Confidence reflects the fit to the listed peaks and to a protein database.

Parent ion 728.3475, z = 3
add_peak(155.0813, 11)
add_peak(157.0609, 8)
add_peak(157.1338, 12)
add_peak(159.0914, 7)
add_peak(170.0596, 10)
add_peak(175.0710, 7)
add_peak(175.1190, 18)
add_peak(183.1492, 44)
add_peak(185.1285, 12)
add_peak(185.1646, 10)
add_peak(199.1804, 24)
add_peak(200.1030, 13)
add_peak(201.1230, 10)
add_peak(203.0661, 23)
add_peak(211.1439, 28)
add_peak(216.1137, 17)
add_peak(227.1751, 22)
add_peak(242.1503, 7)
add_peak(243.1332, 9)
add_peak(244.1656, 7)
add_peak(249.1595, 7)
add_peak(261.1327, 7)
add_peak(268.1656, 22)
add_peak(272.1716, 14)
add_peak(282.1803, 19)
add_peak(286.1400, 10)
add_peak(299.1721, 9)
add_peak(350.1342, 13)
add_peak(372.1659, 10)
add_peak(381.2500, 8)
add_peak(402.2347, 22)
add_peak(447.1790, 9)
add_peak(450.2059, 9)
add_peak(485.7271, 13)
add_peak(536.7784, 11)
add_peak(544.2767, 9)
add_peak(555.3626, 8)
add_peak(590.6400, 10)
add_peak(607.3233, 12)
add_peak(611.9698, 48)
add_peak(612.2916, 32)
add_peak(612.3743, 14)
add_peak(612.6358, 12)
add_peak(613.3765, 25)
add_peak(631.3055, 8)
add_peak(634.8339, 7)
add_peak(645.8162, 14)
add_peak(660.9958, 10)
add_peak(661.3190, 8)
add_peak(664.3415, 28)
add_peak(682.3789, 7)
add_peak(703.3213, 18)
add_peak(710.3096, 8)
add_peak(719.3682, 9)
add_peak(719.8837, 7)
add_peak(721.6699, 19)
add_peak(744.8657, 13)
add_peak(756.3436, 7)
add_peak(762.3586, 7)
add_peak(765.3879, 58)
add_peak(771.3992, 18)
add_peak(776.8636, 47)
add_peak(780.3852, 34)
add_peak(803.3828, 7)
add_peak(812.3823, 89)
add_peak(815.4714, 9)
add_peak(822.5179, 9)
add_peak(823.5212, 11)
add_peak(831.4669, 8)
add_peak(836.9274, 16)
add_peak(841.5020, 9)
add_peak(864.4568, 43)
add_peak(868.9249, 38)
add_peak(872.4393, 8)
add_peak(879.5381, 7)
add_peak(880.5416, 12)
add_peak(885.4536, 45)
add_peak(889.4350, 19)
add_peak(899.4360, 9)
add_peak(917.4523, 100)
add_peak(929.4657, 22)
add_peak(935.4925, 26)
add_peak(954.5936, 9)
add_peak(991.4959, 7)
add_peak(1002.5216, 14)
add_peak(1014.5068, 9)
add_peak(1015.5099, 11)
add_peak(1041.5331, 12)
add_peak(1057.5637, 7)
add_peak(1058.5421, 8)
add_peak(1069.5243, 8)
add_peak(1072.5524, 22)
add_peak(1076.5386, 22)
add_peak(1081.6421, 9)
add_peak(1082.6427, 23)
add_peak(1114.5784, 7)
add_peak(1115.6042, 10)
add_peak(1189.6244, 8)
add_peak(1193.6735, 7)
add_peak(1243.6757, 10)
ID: SDFPLAFDAM[+15.9949]HAVTGPYATR, probability 99%
PTMs: oxidation on M10
Calculated mass: 2182.0153 Da
Precursor error: +2.4 ppm
Explained intensity: 45%
Cleavages seen: 13 of 19
Neutral mass: 2182.021 Da
Residues the ladder does not order: S1-D2, F7-D8, A9-M10, P16-T19
Interpreted peaks: 175.1190 y1+ +R, 607.3233 y5+, 664.3415 y6+ +G, 765.3879 y7+ +T, 864.4568 y8+ +V, 935.4925 y9+ +A, 1072.5524 y10+ +H, 536.7784 y10++, 645.8162 y12++ +AM[+15.9949], 776.8636 y14++ +FD, 812.3823 y15++ +A, 868.9249 y16++ +L, 917.4523 y17++ +P, 611.9698 y17+++, 660.9958 y18+++ +F, 203.0661 b2+ +SD, 350.1342 b3+ +F, 631.3055 b6+ +PLA, 744.8657 y14-CH4SO++, 780.3852 y15-CH4SO++, 803.3828 y15-H2O++, 836.9274 y16-CH4SO++, 885.4536 y17-CH4SO++, 175.0710 a2+, 282.1803 internal PLA, 544.2767 internal PLAFD

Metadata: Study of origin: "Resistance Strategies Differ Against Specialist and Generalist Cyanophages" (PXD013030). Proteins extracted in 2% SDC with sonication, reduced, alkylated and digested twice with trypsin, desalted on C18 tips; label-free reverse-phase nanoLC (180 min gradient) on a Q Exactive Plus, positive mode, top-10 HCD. Sample details: organism: Synechococcus; treatment: cyanophage infection. The proteins were cleaved with trypsin. The fragmentation method was HCD.